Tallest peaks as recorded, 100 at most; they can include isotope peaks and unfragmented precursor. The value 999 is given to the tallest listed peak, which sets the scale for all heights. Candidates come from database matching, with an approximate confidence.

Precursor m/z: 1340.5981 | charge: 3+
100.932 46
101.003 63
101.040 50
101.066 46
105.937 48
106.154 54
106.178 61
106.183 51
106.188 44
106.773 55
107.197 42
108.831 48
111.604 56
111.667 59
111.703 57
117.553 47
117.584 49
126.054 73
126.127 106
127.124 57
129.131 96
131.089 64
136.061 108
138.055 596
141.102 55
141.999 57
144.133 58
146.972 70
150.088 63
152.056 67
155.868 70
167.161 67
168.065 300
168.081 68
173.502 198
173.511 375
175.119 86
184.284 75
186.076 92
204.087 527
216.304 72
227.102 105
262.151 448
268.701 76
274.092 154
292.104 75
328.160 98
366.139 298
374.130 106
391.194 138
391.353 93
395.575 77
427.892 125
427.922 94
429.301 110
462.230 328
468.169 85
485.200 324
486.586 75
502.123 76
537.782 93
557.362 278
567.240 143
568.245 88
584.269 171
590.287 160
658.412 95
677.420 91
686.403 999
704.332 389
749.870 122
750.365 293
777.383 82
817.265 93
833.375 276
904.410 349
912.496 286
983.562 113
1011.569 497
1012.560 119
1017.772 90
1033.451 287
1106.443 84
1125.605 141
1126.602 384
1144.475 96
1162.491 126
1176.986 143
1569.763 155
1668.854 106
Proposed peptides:
1) AK(+229.16)QEPEVNGGSGDAVPSGNEVSENM(+15.99)EEEAENQAESR - probable
2) AK(+229.16)QEPEVNGGSGDAVP(+15.99)SGNEVSENMEEEAENQAESR - unlikely
Mods: a TMT 6/10/11-plex tag on K2 and oxidation on M25
Chemical formula: C157[13C]4H256N47[15N]O70S
Theoretical neutral mass: 4018.7773 Da
Share of listed intensity explained: 48%
Backbone bonds with an ion: 19 of 35
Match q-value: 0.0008
Order taken from the database: A1-K2, P5-E6, G9-D13, P16-E26
Fragment annotation (best match): 175.119 is y1+, 262.151 is y2+, 391.194 is y3+, 462.230 is y4+, 590.287 is y5+, 704.332 is y6+, 833.375 is y7+, 904.410 is y8+, 1033.451 is y9+, 1162.491 is y10+, 429.301 is b2+, 557.362 is b3+, 686.403 is b4+, 912.496 is b6+, 1011.569 is b7+, 1125.605 is b8+, 749.870 is b13++, 1569.763 is b14+, 1668.854 is b15+, 1144.475 is y10-H2O+, 658.412 is a4+, 227.102 is int. EP, 328.160 is int. VNGG, 485.200 is int. PSGNE, 584.269 is int. PSGNEV, 126.127 is reporter ion, 127.124 is reporter ion, 129.131 is reporter ion

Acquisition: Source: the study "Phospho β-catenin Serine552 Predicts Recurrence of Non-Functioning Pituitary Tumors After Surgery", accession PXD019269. Source species: Homo sapiens. Phosphoproteomic comparison of non-functioning pituitary neuroendocrine tumours grouped as non-invasive/non-recurrent, invasive and recurrent, aiming to find phosphorylation markers of recurrence after surgery. Tumour lysates were pooled per subgroup, TMT 4-plex labelled, combined, fractionated into 12 fractions and each fraction run in duplicate. Sample conditions: material: pituitary tumour tissue; clinical group: non-functioning pituitary tumour; extract: TiO2 phosphopeptide enrichment; tmt channels: non-invasive/non-recurrent (126), invasive (127, 129), recurrent (130); fraction: bRPLC fraction 9. The protease used was trypsin. Which instrument and fragmentation? LTQ Orbitrap and HCD.